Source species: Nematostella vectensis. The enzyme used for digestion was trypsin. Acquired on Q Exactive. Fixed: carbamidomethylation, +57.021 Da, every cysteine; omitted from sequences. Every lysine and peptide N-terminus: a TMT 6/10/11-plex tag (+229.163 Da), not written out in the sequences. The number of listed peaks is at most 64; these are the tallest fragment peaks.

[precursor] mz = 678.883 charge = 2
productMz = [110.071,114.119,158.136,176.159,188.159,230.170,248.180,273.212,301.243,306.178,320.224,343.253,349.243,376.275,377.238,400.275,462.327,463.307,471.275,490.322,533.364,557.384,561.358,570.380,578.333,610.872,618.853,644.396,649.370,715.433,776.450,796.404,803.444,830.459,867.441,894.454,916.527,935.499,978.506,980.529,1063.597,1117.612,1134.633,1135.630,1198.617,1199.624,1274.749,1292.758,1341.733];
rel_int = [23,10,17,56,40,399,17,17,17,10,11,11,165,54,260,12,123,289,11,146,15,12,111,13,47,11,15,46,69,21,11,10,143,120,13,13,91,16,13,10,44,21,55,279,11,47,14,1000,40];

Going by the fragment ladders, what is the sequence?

Since the precursor at m/z 678.883 has charge 2+, its neutral mass is 1355.751 Da.

For the y series, read from the C-terminus and start from water plus a proton (19.018):
y1 376.275: +357.257 = K(+229.16)
y2 463.307: +87.032 = S
y3 578.333: +115.026 = D
y4 649.370: +71.037 = A
y5 796.404: +147.034 = M(+15.99)
y6 867.441: +71.037 = A
y7 980.529: +113.088 = L/I
Last y ion to MH+: 376.23 = F with the terminal +229.16

The b series goes from the N-terminus, and its starting value is a proton (1.007):
b1 377.238: +376.231 = F with the terminal +229.16
b2 490.322: +113.084 = L/I
b3 561.358: +71.036 = A
b? 894.454: +333.096 = a mass that would fit M(+15.99) + W
Last b ion to whole peptide (MH+, less water): 444.29 = a mass that would fit K(+229.16) + S

The peptide in the match is FIAM(+15.99)ADSK, at 1355.752 Da by calculation. The masses do not tell L from I, so that choice is not read from the ladders.

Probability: 0.99
Fragment ions:
376.275: y1
463.307: y2
578.333: y3
649.370: y4
796.404: y5
867.441: y6
980.529: y7
377.238: b1
490.322: b2
561.358: b3
894.454: b6
803.444: y6-CH4SO
916.527: y7-CH4SO
644.396: b4-CH4SO
715.433: b5-CH4SO
830.459: b6-CH4SO
349.243: a1
462.327: a2
533.364: a3
230.170: whole tag